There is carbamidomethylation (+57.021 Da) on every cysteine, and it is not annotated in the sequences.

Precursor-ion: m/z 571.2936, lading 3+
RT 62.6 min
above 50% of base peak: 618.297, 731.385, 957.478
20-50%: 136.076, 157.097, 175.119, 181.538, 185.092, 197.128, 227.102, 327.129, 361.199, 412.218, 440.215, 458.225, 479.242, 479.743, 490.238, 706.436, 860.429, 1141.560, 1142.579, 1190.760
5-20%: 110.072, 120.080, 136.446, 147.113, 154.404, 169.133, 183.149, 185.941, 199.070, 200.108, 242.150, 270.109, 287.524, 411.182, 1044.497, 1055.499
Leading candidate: ESAGLIPSPELQEWR
Estimated confidence: almost certain
Explained intensity: 64%
From protein: 55 kDa erythrocyte membrane protein (Mpp1, P70290)
Measured neutral mass: 1710.859 Da
Peak identities: 157.097 is int(PS-28), 175.119 is y1, 185.092 is int(PS), 199.070 is b2-18, 227.102 is int(PE), 242.150 is int(LQ), 270.109 is b3-18, 327.129 is b4-18, 361.199 is y2, 440.215 is b5-18, 458.225 is b5, 479.242 is y7^2+, 479.743 is y7^2+ isotope, 490.238 is y3, 618.297 is y4, 731.385 is y5, 860.429 is y6, 957.478 is y7, 1044.497 is y8, 1141.560 is y9

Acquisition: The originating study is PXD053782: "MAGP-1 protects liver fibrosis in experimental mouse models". The sample analysed here came from Mus musculus. Sample conditions: material: liver extracellular matrix scaffold; genotype: wild type (Mfap2+/+ littermate); treatment: carbon tetrachloride (CCl4) injection; time: 8 weeks of CCl4; extract: decellularized insoluble matrix, in-solution digest. The enzyme used for digestion was trypsin. Acquisition: HCD on LTQ Orbitrap Elite.